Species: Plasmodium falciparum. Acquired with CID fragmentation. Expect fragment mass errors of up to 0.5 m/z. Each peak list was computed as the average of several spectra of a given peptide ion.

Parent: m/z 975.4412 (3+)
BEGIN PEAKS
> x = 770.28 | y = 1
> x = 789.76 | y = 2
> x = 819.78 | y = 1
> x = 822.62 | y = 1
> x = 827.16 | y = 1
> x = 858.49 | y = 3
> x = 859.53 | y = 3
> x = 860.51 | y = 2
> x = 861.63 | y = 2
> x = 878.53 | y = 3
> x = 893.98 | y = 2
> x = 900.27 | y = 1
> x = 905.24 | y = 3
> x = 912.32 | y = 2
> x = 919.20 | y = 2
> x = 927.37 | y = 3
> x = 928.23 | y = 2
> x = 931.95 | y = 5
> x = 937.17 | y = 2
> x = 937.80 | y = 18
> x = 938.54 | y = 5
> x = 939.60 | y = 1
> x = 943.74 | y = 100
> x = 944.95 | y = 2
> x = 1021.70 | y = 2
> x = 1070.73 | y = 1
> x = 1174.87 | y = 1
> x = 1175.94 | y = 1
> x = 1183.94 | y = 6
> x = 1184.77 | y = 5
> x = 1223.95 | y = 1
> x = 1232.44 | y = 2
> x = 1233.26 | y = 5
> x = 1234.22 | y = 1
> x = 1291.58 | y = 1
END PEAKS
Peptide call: DMSQPLDKINEQSEGS[Phospho]NLPSEQNKR
ID confidence: long shot, 30%
Runners-up: DMSQPLDKINEQS[Phospho]EGSNLPSEQNKR - long shot, 25%; DMSQPLDKINEQSEGSNLPS[Phospho]EQNKR - long shot, 25%; DMS[Phospho]QPLDKINEQSEGSNLPSEQNKR - long shot, 5%
The fragments leave the site open.
Peak labels for the first candidate: 858.49 (y7)